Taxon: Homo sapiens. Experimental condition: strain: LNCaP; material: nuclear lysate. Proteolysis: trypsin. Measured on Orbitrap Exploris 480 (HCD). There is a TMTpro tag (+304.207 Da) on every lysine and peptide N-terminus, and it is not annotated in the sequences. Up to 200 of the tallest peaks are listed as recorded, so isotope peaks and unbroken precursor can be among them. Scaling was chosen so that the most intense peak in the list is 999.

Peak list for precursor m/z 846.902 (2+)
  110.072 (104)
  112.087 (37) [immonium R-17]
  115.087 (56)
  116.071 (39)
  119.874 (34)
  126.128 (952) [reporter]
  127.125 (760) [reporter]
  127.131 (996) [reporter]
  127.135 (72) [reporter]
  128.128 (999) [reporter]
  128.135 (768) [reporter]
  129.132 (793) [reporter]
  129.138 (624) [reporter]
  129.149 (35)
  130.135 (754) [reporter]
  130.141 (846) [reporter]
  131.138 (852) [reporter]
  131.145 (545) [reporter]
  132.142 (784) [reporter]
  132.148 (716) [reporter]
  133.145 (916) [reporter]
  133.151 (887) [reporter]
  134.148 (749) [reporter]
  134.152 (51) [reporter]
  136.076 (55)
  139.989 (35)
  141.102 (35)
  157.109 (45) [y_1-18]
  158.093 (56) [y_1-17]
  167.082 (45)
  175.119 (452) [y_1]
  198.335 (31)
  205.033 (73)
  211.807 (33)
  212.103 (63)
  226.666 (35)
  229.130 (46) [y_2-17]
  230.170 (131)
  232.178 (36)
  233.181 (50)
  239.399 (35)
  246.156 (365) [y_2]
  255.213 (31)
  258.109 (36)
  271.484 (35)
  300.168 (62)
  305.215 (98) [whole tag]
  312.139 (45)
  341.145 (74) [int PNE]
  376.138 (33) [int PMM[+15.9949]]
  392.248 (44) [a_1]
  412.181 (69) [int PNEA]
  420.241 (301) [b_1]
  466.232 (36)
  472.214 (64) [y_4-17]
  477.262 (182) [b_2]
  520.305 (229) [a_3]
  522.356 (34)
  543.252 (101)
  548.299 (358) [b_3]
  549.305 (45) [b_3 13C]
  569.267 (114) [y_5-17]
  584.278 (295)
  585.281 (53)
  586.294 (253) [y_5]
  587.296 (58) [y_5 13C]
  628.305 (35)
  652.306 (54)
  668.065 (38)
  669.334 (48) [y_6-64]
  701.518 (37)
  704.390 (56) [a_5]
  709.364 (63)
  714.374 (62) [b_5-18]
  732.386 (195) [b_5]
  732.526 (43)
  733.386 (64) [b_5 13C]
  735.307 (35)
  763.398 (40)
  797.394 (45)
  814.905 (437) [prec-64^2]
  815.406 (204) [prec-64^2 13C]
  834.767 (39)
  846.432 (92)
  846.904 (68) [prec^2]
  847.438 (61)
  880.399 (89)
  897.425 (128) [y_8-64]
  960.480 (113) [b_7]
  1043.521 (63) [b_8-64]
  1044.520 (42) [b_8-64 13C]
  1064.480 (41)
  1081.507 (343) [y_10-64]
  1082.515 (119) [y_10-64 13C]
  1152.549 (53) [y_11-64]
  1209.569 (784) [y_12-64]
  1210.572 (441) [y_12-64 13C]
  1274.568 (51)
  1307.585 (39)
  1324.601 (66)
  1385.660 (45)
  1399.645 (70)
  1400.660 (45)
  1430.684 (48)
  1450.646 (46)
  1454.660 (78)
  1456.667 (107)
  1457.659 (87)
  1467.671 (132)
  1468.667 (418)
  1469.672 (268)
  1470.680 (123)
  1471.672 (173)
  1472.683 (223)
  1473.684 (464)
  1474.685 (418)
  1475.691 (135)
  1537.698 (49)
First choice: DGAPSPMM[+15.9949]PNEAR - 0.90 or DGAPSPM[+15.9949]MPNEAR - 0.10
The peaks do not settle the modification site.
Modified residues: oxidation on M8
Formula: C63[13C]7H114N18[15N]2O24S2
Share of listed intensity explained: 78%
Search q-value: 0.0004
Observed mass: 1691.789 Da